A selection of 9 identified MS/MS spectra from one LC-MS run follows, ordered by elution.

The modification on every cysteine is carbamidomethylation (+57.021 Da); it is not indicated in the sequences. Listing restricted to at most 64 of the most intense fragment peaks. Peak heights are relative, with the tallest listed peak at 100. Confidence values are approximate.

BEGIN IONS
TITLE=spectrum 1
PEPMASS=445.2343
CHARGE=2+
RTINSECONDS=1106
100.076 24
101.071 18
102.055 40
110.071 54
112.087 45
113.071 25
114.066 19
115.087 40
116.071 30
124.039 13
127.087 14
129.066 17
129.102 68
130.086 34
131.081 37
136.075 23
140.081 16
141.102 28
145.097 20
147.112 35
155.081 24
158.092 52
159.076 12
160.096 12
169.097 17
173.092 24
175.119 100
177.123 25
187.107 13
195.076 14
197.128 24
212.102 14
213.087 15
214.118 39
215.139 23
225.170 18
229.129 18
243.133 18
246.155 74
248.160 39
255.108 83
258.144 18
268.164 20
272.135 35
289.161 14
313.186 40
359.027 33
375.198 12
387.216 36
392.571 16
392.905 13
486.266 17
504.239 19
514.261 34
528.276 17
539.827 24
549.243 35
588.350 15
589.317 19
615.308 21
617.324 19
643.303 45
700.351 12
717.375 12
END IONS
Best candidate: DRLEEAR as its M+1 isotope
Assignment confidence: fairly high
Backbone bonds with an ion: 6 of 6
Peak annotations: 102.06: imm(E), 112.09: imm(R-NH3), 158.09: y1-NH3, 175.12: y1, 229.13: y2-NH3, 246.16: y2, 255.11: b2-NH3, 272.14: b2, 375.20: y3, 387.22: y6 2+, 486.27: a4, 504.24: y4, 514.26: b4, 528.28: internal RLEE, 615.31: a5, 617.32: y5, 643.30: b5

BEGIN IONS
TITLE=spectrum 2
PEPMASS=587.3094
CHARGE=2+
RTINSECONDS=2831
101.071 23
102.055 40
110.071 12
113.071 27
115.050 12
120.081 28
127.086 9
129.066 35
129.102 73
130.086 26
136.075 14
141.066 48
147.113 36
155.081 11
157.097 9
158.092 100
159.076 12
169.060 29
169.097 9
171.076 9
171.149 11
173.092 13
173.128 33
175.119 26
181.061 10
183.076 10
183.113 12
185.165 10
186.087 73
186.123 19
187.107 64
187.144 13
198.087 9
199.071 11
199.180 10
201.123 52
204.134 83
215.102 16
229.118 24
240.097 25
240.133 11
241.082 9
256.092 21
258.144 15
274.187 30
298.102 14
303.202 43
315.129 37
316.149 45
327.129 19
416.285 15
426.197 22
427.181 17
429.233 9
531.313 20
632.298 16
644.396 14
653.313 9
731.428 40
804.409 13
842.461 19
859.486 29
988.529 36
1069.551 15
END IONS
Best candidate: NAEQSLDIVGK
Assignment confidence: high
Backbone bonds with an ion: 9 of 10
Peak annotations: 101.07: imm(Q), 102.06: imm(E), 129.10: y1-H2O, 130.09: y1-NH3, 147.11: y1, 157.10: internal VG, 158.09: a2, 169.06: b2-NH3, 173.13: internal SL-CO, 183.11: internal SL-H2O, 186.09: b2, 186.12: y2-H2O, 187.11: y2-NH3, 201.12: internal SL, 204.13: y2, 229.12: internal LD, 298.10: b3-NH3, 303.20: y3, 315.13: b3, 316.15: internal SLD, 416.29: y4, 429.23: internal SLDI, 531.31: y5, 644.40: y6, 731.43: y7, 842.46: y8-NH3, 859.49: y8, 988.53: y9

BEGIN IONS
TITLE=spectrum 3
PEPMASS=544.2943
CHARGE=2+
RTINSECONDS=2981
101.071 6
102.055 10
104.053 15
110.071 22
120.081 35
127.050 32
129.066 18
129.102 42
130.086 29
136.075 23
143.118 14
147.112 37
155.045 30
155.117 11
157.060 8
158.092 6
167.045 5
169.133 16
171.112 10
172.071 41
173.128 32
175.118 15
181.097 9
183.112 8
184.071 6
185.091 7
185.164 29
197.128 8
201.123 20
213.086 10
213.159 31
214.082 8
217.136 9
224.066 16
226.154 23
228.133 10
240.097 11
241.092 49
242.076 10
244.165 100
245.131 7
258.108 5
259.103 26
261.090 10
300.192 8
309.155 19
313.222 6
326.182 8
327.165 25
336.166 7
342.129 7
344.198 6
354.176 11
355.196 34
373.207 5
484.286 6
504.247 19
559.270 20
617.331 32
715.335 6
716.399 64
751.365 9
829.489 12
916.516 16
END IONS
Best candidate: GNSIVIMEPK
Assignment confidence: high
Backbone bonds with an ion: 8 of 9
Peak annotations: 102.06: imm(E), 104.05: imm(M), 129.10: y1-H2O, 130.09: y1-NH3, 147.11: y1, 155.05: b2-NH3, 172.07: b2, 173.13: internal SI-CO, 183.11: internal SI-H2O, 185.16: internal IV-CO, 201.12: internal SI, 213.16: internal IV, 217.14: internal IM-CO, 226.15: y2-H2O, 241.09: b3-H2O, 242.08: b3-NH3, 244.17: y2, 245.13: internal IM, 259.10: b3, 261.09: internal ME, 300.19: internal SIV, 344.20: internal VIM, 354.18: b4-H2O, 355.20: y3-H2O, 373.21: y3, 504.25: y4, 617.33: y5, 716.40: y6, 829.49: y7, 916.52: y8

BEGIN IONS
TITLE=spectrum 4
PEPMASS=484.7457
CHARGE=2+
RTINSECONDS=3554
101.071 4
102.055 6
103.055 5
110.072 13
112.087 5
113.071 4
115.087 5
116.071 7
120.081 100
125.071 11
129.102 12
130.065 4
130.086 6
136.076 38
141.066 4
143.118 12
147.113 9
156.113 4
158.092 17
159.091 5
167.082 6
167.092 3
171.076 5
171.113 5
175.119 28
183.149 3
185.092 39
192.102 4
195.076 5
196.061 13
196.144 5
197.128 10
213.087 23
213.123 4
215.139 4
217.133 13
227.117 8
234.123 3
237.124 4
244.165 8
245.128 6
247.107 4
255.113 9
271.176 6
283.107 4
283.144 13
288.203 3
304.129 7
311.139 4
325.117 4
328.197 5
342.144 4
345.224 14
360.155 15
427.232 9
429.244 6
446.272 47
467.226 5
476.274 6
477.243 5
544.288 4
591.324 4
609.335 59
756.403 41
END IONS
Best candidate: DPFYTGLR
Assignment confidence: high
Backbone bonds with an ion: 7 of 7
Peak annotations: 112.09: imm(R-NH3), 120.08: imm(F), 136.08: imm(Y), 143.12: internal GL-CO, 158.09: y1-NH3, 171.11: internal GL, 175.12: y1, 185.09: a2, 195.08: b2-H2O, 213.09: b2, 217.13: internal PF-CO, 245.13: internal PF, 271.18: y2-NH3, 283.14: internal FY-CO, 288.20: y2, 311.14: internal FY, 328.20: y3-NH3, 342.14: b3-H2O, 345.22: y3, 360.16: b3, 427.23: y7 2+, 429.24: y4-NH3, 446.27: y4, 591.32: y5-H2O, 609.34: y5, 756.40: y6

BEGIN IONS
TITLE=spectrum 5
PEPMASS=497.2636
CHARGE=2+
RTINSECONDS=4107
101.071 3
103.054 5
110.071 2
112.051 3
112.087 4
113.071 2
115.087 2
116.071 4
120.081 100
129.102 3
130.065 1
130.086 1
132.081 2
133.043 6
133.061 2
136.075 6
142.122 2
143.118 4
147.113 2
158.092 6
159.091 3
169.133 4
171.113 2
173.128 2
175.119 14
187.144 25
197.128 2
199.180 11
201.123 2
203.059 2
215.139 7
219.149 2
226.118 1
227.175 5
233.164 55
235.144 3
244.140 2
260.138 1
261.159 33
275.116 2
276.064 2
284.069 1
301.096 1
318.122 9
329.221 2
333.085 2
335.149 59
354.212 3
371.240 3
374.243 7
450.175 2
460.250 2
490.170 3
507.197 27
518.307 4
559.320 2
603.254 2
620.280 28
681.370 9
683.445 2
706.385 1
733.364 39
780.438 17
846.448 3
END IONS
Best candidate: FLLIGDCR
Assignment confidence: high
Backbone bonds with an ion: 7 of 7
Peak annotations: 112.09: imm(R-NH3), 120.08: imm(F), 133.04: imm(C(cam)), 143.12: internal IG-CO, 158.09: y1-NH3, 171.11: internal IG, 175.12: y1, 199.18: internal LL-CO, 227.18: internal LL, 233.16: a2, 261.16: b2, 276.06: internal DC, 318.12: y2-NH3, 333.09: internal GDC, 335.15: y2, 374.24: b3, 450.18: y3, 490.17: y4-NH3, 507.20: y4, 603.25: y5-NH3, 620.28: y5, 733.36: y6, 846.45: y7

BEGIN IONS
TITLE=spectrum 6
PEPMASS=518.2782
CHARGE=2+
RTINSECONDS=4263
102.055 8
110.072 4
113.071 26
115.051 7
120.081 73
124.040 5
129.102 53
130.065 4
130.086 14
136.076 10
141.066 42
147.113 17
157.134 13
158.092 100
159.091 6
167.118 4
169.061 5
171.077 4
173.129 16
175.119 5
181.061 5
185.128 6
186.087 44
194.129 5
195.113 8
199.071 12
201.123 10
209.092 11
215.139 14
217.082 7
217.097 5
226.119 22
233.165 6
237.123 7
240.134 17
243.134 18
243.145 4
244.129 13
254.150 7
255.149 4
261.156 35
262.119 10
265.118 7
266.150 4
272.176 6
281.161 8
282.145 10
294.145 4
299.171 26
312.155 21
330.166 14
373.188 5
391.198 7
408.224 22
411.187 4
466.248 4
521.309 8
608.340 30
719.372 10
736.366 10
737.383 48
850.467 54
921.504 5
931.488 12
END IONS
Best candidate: NALESLFNK
Assignment confidence: high
Backbone bonds with an ion: 8 of 8
Peak annotations: 102.06: imm(E), 120.08: imm(F), 129.10: y1-H2O, 130.09: y1-NH3, 147.11: y1, 157.13: internal AL-CO, 158.09: a2, 169.06: b2-NH3, 173.13: internal SL-CO, 185.13: internal AL, 186.09: b2, 199.07: internal ES-H2O, 201.12: internal SL, 215.14: internal LE-CO, 217.08: internal ES, 243.13: internal LE, 243.15: y2-H2O, 244.13: y2-NH3, 261.16: y2, 262.12: internal FN, 281.16: b3-H2O, 282.15: b3-NH3, 299.17: b3, 312.16: internal LES-H2O, 330.17: internal LES, 391.20: y3-NH3, 408.22: y3, 411.19: b4-NH3, 521.31: y4, 608.34: y5, 719.37: y6-H2O, 737.38: y6, 850.47: y7, 921.50: y8

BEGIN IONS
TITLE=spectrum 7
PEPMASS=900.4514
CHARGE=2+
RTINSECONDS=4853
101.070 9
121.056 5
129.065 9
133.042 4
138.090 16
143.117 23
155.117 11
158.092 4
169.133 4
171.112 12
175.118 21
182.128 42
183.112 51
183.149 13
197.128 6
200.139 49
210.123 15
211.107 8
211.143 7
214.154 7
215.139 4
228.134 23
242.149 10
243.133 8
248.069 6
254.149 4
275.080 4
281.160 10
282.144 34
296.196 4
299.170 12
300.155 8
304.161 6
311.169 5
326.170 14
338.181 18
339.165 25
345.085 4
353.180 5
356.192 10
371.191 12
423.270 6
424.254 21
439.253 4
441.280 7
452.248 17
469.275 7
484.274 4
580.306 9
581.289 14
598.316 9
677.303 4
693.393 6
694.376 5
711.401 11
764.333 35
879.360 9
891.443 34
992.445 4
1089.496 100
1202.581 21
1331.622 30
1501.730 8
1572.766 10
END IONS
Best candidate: QVAGIELPLDSCNVER
Assignment confidence: high
Backbone bonds with an ion: 12 of 15
Peak annotations: 101.07: a1, 129.07: internal AG, 133.04: imm(C(cam)), 143.12: internal VA-CO, 158.09: y1-NH3, 171.11: internal VA, 175.12: y1, 183.15: internal LP-CO, 200.14: a2, 210.12: b2-H2O, 211.11: b2-NH3, 211.14: internal LP, 215.14: internal IE-CO, 228.13: b2, 242.15: internal AGI, 243.13: internal IE, 248.07: internal SC, 275.08: internal CN, 281.16: b3-H2O, 282.14: b3-NH3, 299.17: b3, 300.16: internal GIE, 304.16: y2, 326.17: internal PLD, 338.18: b4-H2O, 339.17: b4-NH3, 356.19: b4, 371.19: internal AGIE, 439.25: internal LPLD, 441.28: a5, 452.25: b5-NH3, 469.28: b5, 580.31: b6-H2O, 581.29: b6-NH3, 598.32: b6, 677.30: y5, 693.39: b7-H2O, 694.38: b7-NH3, 711.40: b7, 764.33: y6, 879.36: y7, 891.44: prec-H2O 2+, 992.45: y8, 1089.50: y9, 1202.58: y10, 1331.62: y11, 1501.73: y13, 1572.77: y14

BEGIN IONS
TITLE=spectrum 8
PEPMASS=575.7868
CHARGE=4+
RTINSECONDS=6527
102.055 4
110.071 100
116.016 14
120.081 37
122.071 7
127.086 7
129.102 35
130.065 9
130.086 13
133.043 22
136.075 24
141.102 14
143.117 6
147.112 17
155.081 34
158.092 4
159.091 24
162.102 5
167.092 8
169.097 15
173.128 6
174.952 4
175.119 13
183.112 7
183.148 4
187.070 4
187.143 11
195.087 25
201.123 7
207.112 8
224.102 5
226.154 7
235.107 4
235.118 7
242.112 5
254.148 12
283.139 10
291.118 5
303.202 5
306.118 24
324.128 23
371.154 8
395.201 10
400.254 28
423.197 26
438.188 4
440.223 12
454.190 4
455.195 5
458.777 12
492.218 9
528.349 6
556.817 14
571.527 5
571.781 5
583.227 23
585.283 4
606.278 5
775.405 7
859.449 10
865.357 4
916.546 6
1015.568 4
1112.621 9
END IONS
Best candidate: HGEVCPANWHPGSETIKPGVK
Assignment confidence: high
Backbone bonds with an ion: 12 of 20
Peak annotations: 102.06: imm(E), 110.07: imm(H), 127.09: internal PG-CO, 129.10: y1-H2O, 130.09: y1-NH3, 133.04: imm(C(cam)), 141.10: internal PA-CO, 147.11: y1, 155.08: internal PG, 159.09: imm(W), 167.09: a2, 169.10: internal PA, 187.07: internal GE, 195.09: b2, 224.10: internal PGS-H2O, 226.15: internal KP, 235.12: internal HP, 242.11: internal PGS, 254.15: internal PGV, 283.14: internal PAN, 303.20: y3, 306.12: b3-H2O, 324.13: b3, 371.15: internal PGSE, 395.20: a4, 400.25: y4, 423.20: b4, 438.19: internal NWH, 528.35: y5, 556.82: y11 2+, 571.53: prec-NH3 4+, 571.78: prec-NH3 4+ isotope, 583.23: b5, 585.28: internal PGSETI, 606.28: internal PANWH, 775.41: y14 2+, 859.45: y16 2+, 865.36: b8, 1015.57: y10, 1112.62: y11

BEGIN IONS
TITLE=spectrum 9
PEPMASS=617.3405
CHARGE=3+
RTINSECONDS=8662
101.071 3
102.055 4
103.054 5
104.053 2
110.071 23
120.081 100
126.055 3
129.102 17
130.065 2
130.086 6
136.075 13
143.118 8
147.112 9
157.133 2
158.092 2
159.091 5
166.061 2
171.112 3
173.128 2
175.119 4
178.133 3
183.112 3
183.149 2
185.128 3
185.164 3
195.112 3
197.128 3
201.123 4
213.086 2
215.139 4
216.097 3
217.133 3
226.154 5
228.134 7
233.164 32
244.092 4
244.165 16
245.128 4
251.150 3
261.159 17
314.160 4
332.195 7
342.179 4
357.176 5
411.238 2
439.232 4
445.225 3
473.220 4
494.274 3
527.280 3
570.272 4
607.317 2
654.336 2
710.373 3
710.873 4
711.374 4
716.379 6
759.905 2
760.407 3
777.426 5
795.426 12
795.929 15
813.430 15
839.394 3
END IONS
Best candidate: FLAVLNEIHPPPFMPK
Assignment confidence: fairly high
Backbone bonds with an ion: 7 of 15
Peak annotations: 102.06: imm(E), 104.05: imm(M), 110.07: imm(H), 120.08: imm(F), 129.10: y1-H2O, 130.09: y1-NH3, 143.12: internal AV-CO, 147.11: y1, 157.13: internal LA-CO, 171.11: internal AV, 185.13: internal LA, 195.11: internal PP, 216.10: internal NE-CO, 217.13: internal PF-CO, 226.15: y2-H2O, 228.13: internal LN, 233.16: a2, 244.09: internal NE, 244.17: y2, 245.13: internal PF, 251.15: internal IH, 261.16: b2, 332.20: b3, 342.18: internal PPF, 357.18: internal LNE, 439.23: internal PPPF, 473.22: internal PPFM, 570.27: internal PPPFM, 710.37: y12 2+, 710.87: y12 2+ isotope, 711.37: y12 2+ 2nd isotope, 716.38: y6, 759.91: y13 2+, 760.41: y13 2+ isotope, 795.43: y14 2+, 795.93: y14 2+ isotope, 813.43: y7

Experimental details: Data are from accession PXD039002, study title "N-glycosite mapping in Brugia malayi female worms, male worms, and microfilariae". organism=Brugia malayi. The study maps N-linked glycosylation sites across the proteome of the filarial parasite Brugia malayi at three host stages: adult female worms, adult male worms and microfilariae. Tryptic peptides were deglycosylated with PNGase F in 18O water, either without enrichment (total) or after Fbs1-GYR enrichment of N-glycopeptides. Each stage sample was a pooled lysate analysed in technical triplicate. Sample conditions: material: microfilariae; time: microfilariae; treatment: PNGase F deglycosylation in 18O water; extract: total tryptic peptides (no enrichment). The peptides come from proteins digested with trypsin. Instrument used: Q Exactive. Fragmentation used: HCD.